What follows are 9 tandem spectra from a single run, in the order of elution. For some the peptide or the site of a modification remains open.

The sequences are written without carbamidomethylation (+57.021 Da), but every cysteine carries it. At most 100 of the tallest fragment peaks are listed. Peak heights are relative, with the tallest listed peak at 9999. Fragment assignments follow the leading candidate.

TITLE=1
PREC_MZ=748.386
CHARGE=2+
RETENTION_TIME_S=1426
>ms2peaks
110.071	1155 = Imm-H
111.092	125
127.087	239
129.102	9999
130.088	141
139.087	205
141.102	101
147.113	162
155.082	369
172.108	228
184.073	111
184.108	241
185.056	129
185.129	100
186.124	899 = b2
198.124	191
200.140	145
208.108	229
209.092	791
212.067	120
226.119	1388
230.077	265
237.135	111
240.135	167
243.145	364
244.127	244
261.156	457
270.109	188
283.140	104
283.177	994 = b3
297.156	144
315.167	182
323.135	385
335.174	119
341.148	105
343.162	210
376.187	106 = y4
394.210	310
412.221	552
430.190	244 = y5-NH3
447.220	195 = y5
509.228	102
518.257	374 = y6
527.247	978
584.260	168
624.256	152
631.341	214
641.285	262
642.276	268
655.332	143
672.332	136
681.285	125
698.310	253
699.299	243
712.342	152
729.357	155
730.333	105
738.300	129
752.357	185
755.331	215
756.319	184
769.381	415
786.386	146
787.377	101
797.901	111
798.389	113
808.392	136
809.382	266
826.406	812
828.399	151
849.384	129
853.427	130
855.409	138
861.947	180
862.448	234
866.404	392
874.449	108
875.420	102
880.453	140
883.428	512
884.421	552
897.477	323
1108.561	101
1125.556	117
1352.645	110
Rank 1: KGPGSGFLHPAAATNA
ID confidence: 60%
Other contenders: nothing close

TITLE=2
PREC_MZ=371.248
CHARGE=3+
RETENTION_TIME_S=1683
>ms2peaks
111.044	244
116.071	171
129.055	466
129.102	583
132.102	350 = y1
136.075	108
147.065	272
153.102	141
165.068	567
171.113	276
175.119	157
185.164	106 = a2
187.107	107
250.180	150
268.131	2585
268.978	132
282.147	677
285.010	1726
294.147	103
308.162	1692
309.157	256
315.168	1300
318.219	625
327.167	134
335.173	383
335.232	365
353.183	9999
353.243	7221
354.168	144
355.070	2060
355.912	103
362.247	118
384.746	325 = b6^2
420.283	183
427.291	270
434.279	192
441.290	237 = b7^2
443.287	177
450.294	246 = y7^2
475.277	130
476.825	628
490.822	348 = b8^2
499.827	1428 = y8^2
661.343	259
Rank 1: LVRKDRLVL
ID confidence: 90%
Other contenders: nothing close
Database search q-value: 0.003
Taxon: Homo sapiens

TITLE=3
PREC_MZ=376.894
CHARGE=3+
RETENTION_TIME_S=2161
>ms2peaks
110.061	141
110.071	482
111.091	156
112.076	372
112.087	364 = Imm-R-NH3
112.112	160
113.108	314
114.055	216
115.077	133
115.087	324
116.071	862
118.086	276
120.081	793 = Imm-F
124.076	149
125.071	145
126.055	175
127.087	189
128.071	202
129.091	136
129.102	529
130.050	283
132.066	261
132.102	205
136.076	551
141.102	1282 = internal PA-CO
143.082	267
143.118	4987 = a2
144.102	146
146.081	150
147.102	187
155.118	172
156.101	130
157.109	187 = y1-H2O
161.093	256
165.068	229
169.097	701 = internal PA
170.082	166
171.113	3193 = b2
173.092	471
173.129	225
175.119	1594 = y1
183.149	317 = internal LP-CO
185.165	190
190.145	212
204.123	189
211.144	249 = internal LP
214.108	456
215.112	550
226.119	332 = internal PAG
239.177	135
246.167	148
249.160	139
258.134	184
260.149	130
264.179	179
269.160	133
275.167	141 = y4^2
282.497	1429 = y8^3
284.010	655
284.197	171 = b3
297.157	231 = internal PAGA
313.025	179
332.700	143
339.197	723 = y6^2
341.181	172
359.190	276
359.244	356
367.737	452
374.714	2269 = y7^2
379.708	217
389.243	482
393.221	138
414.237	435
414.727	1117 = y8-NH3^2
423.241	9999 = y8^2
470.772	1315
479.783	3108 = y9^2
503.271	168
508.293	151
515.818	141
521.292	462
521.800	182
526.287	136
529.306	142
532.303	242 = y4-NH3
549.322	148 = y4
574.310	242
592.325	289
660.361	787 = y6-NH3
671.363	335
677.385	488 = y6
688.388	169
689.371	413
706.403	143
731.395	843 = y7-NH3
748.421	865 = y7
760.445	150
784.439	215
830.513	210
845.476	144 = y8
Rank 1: AVLPAGAFARR
ID confidence: 98%
Other contenders: nothing close
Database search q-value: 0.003
Taxon: Homo sapiens

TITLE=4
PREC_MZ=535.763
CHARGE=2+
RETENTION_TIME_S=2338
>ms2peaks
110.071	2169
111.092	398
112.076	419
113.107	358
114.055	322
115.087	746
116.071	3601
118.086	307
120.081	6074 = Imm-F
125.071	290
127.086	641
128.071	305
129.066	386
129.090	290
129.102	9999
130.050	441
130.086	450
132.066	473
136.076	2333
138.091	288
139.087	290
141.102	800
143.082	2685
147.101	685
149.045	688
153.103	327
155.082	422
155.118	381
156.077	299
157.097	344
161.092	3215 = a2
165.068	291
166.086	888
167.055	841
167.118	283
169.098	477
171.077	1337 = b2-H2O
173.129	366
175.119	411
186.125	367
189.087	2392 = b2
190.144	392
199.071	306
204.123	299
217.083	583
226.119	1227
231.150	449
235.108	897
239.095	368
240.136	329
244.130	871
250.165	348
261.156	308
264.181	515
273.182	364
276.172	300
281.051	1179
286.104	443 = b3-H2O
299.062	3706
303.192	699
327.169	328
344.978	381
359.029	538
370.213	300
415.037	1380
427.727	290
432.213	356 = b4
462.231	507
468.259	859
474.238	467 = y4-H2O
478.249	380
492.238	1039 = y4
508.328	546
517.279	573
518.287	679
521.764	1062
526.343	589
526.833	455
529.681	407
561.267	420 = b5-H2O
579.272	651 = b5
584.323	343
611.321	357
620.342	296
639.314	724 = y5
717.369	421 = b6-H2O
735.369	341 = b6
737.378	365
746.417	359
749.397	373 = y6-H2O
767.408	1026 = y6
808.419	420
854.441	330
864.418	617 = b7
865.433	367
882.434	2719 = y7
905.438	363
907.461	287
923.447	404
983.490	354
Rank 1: TSDKFRETS
ID confidence: 95%
Other contenders: nothing close
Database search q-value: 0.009
Taxon: Homo sapiens

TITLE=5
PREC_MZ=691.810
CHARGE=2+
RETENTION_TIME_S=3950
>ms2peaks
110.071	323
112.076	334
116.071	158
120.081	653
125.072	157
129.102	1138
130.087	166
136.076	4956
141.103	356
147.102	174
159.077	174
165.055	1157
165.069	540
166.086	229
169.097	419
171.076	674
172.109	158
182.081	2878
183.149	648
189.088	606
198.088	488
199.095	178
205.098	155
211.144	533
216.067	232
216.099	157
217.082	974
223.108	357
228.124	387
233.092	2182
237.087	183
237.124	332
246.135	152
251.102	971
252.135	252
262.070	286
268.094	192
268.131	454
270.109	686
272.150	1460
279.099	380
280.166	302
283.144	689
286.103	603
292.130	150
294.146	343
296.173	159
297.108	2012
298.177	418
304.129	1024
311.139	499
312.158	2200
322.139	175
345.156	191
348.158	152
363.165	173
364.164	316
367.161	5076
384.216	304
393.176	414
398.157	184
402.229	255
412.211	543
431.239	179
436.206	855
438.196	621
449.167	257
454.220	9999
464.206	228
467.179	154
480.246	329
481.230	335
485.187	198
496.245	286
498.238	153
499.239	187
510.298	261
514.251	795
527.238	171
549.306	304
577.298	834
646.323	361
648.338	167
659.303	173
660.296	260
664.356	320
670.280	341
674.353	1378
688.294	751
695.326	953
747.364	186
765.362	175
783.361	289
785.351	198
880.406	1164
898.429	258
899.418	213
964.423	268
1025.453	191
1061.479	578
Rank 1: no confident match

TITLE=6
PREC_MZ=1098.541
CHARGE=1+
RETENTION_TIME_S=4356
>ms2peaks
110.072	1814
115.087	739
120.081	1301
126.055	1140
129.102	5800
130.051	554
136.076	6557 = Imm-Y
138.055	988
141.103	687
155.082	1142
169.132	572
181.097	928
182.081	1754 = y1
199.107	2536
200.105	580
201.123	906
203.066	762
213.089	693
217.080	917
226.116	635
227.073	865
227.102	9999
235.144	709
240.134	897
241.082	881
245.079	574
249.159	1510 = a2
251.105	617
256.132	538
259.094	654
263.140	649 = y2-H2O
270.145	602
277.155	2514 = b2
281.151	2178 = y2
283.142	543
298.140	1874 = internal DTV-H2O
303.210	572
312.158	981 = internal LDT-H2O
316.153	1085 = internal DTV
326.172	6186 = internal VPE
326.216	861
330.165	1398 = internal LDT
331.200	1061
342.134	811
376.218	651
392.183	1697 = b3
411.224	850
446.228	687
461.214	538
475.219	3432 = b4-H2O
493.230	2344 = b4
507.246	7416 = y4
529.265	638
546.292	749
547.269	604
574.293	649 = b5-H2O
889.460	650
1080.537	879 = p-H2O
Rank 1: YLDTVPEVY
ID confidence: 95%
Other contenders: nothing close
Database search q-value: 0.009
Taxon: Homo sapiens

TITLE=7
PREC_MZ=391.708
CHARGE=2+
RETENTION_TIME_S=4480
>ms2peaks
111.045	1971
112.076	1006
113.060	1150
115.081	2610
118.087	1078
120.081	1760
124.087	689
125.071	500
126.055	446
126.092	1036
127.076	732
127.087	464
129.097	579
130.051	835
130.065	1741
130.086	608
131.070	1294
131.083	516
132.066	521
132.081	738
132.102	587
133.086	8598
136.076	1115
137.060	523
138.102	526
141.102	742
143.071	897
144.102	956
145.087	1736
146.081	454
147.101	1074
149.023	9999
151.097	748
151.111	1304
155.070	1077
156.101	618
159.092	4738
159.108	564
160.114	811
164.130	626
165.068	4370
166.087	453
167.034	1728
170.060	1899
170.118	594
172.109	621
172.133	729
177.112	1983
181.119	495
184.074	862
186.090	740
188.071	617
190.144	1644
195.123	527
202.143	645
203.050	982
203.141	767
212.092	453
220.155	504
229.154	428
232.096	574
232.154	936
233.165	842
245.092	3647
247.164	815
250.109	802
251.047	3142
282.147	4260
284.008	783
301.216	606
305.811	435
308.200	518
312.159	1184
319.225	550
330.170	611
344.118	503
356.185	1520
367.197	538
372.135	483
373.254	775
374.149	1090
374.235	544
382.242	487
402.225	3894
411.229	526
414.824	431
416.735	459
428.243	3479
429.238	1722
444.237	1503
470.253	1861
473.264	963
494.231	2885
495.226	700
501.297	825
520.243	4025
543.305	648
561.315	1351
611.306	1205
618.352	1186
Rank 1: not identified

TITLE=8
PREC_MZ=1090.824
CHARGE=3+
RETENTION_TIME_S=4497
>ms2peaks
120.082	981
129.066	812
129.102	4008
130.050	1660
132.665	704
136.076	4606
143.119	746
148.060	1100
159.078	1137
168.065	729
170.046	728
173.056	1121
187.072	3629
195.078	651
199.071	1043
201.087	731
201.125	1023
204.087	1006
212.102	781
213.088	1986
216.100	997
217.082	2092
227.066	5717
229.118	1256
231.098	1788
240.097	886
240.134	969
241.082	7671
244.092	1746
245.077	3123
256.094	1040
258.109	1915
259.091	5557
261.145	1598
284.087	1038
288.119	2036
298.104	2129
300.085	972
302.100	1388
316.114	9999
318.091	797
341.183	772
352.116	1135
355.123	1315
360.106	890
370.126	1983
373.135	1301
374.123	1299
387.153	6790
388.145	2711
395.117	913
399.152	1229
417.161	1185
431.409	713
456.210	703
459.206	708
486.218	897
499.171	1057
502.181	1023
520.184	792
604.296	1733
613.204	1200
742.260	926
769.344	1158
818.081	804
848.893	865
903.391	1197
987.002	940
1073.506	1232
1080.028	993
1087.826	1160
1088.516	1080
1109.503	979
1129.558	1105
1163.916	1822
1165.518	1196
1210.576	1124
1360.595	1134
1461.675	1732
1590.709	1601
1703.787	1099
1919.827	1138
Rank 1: not identified

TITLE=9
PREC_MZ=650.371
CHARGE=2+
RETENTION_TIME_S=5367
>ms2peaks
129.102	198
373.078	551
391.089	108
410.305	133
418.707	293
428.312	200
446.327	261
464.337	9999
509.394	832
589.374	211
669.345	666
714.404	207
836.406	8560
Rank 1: unknown

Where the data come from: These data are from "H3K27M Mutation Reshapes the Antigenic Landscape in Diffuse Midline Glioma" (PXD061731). Organism: Homo sapiens. Cell pellets lysed in CHAPS buffer; HLA-I complexes immunoprecipitated with W6/32 on magnetic protein A beads; acid elution, C18 cleanup, stepwise acetonitrile fractions pooled into three pools; nanoLC C18 90-min gradient, Orbitrap Exploris 480 DDA, HCD. Experimental condition: strain: BT245; material: cells; genotype: H3K27M knockout (mutant H3F3A allele disrupted); health: diffuse midline glioma, H3K27-altered; treatment: untreated; medium: tumour stem medium; extract: HLA class I immunoprecipitation (W6/32). These peptides were analyzed without prior protease digestion. The peptide ions were fragmented by HCD; the mass spectrometer was Orbitrap Exploris 480.